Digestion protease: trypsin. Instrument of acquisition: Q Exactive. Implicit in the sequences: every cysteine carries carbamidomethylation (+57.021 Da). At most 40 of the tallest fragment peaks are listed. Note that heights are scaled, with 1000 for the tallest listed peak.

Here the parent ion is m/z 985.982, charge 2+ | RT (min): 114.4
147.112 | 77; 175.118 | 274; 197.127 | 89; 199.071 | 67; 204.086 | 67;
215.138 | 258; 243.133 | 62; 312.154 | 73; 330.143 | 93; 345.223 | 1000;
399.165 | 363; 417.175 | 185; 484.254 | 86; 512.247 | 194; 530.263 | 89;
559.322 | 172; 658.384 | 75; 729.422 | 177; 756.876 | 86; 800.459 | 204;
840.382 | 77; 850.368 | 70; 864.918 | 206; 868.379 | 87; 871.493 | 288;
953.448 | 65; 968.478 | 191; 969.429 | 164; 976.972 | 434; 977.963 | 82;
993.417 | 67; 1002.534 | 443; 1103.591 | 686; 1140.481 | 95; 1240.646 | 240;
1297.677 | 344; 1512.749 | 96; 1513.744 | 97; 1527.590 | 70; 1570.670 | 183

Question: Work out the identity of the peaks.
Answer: 175.118 = y1+, 345.223 = y3+, 559.322 = y5+, 658.384 = y6+, 729.422 = y7+, 800.459 = y8+, 871.493 = y9+, 1002.534 = y10+, 1103.591 = y11+, 1240.646 = y12+, 1297.677 = y13+, 1512.749 = y15+, 756.876 = y15++, 864.918 = y17++, 243.133 = b2+, 868.379 = b8+, 969.429 = b9+, 312.154 = b3-H2O+, 850.368 = b8-H2O+, 215.138 = a2+, 840.382 = a8+, 976.972 = prec-H2O++, 1513.744 = y15+ iso1

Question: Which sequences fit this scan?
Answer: ELSESQGHTMAAAVVDGIR [0.99]

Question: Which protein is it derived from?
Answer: A-kinase anchoring protein 12 (AKAP12, F7FKM0, Macaca mulatta), residues 883 to 901; number of other genes with the same peptide: 1.

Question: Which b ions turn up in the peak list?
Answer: b2, b8 and b9.